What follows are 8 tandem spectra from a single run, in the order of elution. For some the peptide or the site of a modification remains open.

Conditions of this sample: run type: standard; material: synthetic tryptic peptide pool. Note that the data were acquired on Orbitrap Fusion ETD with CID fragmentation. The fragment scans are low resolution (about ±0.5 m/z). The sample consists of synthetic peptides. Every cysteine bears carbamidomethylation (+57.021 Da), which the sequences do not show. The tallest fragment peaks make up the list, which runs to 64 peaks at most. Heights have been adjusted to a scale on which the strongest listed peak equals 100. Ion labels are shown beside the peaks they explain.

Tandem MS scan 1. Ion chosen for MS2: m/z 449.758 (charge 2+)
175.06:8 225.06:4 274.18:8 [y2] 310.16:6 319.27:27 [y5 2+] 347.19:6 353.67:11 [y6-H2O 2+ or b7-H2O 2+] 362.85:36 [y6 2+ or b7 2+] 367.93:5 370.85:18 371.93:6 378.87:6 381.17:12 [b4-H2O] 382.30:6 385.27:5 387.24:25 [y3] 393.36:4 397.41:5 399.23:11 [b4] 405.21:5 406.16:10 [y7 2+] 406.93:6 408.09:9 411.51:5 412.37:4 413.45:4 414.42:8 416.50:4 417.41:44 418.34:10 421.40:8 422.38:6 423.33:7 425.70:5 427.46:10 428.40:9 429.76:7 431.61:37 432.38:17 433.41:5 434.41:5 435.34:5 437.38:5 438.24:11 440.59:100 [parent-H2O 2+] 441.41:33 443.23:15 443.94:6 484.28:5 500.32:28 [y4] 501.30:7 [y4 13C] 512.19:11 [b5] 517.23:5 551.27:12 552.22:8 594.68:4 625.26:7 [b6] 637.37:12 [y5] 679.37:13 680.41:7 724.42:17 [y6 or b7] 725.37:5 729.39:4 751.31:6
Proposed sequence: SSSHLLVR
Chance of being right: 0.99
Mods: none; Backbone bonds with an ion: 5 of 7; Observed mass: 897.501 Da

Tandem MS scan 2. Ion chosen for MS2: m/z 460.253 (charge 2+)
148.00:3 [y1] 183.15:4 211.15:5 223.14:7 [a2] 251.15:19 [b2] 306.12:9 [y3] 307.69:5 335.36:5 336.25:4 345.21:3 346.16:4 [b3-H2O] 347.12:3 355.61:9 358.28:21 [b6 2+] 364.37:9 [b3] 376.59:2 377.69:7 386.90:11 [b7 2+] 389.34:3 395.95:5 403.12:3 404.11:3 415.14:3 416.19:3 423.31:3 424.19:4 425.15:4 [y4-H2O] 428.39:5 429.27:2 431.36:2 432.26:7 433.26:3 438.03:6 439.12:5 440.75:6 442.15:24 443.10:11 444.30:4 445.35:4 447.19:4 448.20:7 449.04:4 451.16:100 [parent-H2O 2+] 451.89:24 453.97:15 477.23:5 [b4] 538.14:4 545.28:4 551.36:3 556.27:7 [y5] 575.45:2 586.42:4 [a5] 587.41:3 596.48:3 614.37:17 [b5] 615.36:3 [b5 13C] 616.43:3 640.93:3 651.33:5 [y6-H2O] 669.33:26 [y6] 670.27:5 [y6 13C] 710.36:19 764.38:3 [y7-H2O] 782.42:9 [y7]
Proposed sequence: HLIIHTGE
Chance of being right: 0.60
Other possibilities: HLLIHTGE 0.15; HIIIHTGE 0.15; HILIHTGE 0.05
The sequence fits with Ile and with Leu.
Observed mass: 918.491 Da

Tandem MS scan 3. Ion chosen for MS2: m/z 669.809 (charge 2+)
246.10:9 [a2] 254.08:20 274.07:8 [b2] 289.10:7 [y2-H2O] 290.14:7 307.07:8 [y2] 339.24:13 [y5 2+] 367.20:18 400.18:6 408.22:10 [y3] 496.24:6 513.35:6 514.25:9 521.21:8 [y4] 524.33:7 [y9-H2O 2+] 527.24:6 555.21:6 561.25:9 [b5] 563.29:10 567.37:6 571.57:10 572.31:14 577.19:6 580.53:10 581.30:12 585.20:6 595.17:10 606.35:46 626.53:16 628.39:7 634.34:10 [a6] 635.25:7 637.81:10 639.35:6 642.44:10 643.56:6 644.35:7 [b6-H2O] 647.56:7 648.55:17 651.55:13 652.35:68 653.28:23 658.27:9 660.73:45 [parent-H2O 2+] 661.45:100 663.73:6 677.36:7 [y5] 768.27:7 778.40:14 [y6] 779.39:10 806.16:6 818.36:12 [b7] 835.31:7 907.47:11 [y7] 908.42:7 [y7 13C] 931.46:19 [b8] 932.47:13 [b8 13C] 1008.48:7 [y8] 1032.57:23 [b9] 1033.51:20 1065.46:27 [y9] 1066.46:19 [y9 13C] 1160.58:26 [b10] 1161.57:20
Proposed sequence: CLGTETRLTQC
Chance of being right: 0.99
Mods: only the fixed ones; Backbone bonds with an ion: 9 of 10; Observed mass: 1337.603 Da

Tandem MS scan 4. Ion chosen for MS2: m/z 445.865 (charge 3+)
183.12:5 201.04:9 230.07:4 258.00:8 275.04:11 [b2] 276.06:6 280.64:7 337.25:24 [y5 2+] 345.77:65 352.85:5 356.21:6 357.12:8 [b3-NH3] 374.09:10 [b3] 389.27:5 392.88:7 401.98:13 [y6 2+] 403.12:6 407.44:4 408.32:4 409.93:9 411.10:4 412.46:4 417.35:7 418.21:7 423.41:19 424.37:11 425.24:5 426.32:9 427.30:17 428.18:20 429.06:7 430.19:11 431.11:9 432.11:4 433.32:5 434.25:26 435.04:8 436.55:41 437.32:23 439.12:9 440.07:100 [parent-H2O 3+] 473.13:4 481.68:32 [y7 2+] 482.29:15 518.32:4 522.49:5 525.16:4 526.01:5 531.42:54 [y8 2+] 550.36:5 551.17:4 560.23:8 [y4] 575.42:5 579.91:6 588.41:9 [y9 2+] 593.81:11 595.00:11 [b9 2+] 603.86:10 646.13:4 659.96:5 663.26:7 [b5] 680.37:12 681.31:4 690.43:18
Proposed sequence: CNVCELHFKE
Chance of being right: 0.99
Mods: only the fixed ones; Backbone bonds with an ion: 7 of 9; Observed mass: 1334.573 Da

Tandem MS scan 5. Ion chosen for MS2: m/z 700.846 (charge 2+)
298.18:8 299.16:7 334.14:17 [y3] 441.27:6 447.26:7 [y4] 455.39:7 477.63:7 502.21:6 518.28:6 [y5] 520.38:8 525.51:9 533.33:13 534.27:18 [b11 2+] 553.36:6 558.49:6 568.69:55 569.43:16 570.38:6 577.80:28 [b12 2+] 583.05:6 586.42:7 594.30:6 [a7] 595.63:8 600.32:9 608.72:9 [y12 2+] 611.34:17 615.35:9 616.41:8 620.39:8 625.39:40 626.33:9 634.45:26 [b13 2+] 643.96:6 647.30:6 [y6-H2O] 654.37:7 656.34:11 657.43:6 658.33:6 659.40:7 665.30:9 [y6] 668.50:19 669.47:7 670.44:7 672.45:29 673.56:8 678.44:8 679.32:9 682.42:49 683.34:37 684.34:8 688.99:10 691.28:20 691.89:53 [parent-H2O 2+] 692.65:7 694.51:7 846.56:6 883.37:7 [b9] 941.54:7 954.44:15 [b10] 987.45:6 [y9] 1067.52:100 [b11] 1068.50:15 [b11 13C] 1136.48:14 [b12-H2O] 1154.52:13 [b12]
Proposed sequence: ALGTAAHNM[Oxidation]AISLD
Chance of being right: 0.98
Mods: oxidation on M9; Backbone bonds with an ion: 8 of 13; Observed mass: 1399.677 Da

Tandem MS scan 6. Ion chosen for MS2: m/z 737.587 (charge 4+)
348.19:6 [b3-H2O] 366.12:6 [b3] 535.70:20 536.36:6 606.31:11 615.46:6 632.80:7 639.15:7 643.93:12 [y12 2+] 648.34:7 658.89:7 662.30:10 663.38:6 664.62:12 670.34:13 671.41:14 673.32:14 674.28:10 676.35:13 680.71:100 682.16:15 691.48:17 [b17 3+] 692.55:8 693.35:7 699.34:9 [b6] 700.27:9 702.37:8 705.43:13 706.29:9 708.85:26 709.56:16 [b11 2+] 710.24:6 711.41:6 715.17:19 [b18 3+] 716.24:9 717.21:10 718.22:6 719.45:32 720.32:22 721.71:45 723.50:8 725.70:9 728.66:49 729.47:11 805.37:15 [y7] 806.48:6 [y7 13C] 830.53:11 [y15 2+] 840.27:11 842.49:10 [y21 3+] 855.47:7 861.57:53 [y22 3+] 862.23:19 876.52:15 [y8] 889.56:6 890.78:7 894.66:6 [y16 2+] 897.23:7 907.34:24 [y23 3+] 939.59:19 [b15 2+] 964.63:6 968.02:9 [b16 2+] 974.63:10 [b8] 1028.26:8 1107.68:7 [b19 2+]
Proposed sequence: DIHGFEFQWKEDETN[Deamidated]GHAAPM[Oxidation]TEIK
Chance of being right: 0.95
Mods: deamidation on N15 and oxidation on M21; Backbone bonds with an ion: 14 of 24; Observed mass: 2946.319 Da

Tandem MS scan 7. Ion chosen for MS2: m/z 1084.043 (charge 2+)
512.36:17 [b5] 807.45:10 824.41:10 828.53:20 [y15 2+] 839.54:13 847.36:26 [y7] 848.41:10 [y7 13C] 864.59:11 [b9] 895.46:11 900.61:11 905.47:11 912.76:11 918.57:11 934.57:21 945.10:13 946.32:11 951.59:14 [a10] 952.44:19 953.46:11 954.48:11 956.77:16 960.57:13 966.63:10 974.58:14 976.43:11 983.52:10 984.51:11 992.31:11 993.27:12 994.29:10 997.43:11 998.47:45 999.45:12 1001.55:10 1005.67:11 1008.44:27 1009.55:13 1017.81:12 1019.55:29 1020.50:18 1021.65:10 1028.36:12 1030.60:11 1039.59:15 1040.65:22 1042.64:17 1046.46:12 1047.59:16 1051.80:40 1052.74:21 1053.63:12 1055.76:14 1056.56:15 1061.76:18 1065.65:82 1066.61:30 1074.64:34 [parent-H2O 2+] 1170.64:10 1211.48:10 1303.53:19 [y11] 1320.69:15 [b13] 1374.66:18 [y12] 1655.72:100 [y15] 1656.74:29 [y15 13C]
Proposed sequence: LVDAIPALADELVM[Oxidation]EHGNLM
Chance of being right: 0.80
Other possibilities: LVDAIPALADELVMEHGNLM[Oxidation] 0.10
Localization is not certain.
Observed mass: 2166.071 Da

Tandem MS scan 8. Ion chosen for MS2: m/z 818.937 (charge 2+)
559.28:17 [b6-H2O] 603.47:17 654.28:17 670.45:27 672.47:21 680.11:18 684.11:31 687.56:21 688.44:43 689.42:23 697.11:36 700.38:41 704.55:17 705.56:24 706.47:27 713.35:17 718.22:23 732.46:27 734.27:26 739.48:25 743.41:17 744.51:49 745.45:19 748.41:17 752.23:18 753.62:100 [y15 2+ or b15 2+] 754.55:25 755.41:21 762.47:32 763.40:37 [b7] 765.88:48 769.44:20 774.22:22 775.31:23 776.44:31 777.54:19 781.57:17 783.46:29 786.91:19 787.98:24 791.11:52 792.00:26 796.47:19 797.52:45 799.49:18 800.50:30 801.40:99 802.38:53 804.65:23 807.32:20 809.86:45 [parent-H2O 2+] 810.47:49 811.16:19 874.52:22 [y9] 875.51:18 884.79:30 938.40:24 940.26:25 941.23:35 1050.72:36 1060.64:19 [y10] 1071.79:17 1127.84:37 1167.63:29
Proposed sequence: MAGLGFWGHPAGPLLL
Chance of being right: 0.75
Observed mass: 1635.859 Da